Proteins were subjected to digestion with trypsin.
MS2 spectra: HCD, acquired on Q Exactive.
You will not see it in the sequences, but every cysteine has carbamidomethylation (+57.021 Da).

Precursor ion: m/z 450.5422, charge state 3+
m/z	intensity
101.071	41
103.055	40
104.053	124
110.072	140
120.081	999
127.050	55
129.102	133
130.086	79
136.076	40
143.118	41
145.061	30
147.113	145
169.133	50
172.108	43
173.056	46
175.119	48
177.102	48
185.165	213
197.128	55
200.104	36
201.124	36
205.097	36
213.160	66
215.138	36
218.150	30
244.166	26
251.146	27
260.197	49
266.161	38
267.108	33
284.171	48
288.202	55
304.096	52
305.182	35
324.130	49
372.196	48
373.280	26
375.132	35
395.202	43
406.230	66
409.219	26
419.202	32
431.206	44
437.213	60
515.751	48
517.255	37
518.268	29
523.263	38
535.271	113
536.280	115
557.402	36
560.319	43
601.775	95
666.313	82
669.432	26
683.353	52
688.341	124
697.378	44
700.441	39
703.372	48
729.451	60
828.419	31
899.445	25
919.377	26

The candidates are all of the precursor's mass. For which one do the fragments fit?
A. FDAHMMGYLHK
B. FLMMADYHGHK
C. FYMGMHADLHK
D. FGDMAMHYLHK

Answer: D

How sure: very high, 99%
Annotated peaks: F immonium 120.081, y1 147.113, H immonium 110.072, y1-H2O 129.102, M immonium 104.053, y10(2+) 601.775, y1-NH3 130.086, int GDM 304.096, a2 177.102, y8(2+) 515.751, y2 284.171, int GD 173.056, y5 697.378, y4 560.319, Y immonium 136.076, y2-H2O 266.161, b2 205.097, int GDMA 375.132, y6 828.419, int GD-CO 145.061
Likely interfering peptide: EHGLVFMETSAK/3 at m/z 450.22, with y2 218.150, b2 267.108, y3 305.182, b3 324.130, y4 406.230, b4 437.213, y5 535.271, b5 536.280, y6 666.313, b6 683.353